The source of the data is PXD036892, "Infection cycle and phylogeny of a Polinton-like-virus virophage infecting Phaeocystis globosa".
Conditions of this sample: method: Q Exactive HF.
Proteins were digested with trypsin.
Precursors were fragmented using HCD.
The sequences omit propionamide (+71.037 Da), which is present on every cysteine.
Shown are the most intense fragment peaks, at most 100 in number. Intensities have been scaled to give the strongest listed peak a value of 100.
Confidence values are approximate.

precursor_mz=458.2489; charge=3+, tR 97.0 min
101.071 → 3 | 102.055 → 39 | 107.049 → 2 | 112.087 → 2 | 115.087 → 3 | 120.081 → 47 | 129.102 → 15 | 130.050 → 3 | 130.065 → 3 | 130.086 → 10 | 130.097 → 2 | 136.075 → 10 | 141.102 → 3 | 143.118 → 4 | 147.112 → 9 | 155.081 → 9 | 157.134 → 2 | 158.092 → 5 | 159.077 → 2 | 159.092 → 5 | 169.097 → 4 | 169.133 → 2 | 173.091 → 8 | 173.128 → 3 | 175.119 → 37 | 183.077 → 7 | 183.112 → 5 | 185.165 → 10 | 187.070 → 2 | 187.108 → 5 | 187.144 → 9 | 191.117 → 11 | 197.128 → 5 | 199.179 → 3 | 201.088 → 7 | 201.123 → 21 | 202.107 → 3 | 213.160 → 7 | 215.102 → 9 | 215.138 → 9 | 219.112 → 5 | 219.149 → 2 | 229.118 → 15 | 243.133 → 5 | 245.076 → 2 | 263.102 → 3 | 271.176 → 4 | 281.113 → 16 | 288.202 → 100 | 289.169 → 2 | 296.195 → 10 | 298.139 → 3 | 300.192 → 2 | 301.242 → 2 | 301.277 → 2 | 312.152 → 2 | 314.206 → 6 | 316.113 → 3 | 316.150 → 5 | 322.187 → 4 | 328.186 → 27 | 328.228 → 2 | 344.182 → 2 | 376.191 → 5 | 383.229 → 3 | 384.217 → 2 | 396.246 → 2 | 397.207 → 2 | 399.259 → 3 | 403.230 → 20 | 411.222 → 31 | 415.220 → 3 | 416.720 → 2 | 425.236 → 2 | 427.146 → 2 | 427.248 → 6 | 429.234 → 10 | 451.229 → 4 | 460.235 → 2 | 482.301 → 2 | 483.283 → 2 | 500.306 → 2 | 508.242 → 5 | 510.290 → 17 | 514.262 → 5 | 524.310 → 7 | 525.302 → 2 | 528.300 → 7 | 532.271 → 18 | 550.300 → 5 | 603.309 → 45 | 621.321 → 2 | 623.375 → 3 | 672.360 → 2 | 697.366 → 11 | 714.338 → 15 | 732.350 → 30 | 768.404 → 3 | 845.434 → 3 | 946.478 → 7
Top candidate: VDLVTIEAEDIR
Assignment confidence: high, 99%
Chemical formula: C59H101N15O22 | Calculated mass: 1371.7246 Da | Precursor mass error: +0.2 ppm | Explained intensity: 64% | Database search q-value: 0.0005 | Protein match: CbbX (cbbX, R9ZVH0) | Protein positions: 271-282 | Observed mass: 1371.725 Da
Assignments:
175.119 y1
288.202 y2
403.230 y3
532.271 y4
603.309 y5
732.350 y6
845.434 y7
946.478 y8
215.102 b2
328.186 b3
528.300 b5
158.092 y1-NH3
271.176 y2-NH3
514.262 y4-H2O
714.338 y6-H2O
510.290 b5-H2O
623.375 b6-H2O
187.108 a2
300.192 a3
500.306 a5
173.091 internal-EA-CO
173.128 internal-VT-CO
183.077 internal-EA-H2O
183.112 internal-VT-H2O
185.165 internal-LV-CO
187.144 internal-TI-CO
197.128 internal-TI-H2O
201.088 internal-EA
201.123 internal-VT
213.160 internal-LV
215.138 internal-TI
229.118 internal-DL
243.133 internal-IE
245.076 internal-ED
296.195 internal-LVT-H2O
314.206 internal-LVT
316.113 internal-AED
344.182 internal-TIE
415.220 internal-TIEA
429.234 internal-DLVT
102.055 immonium E
112.087 immonium R-NH3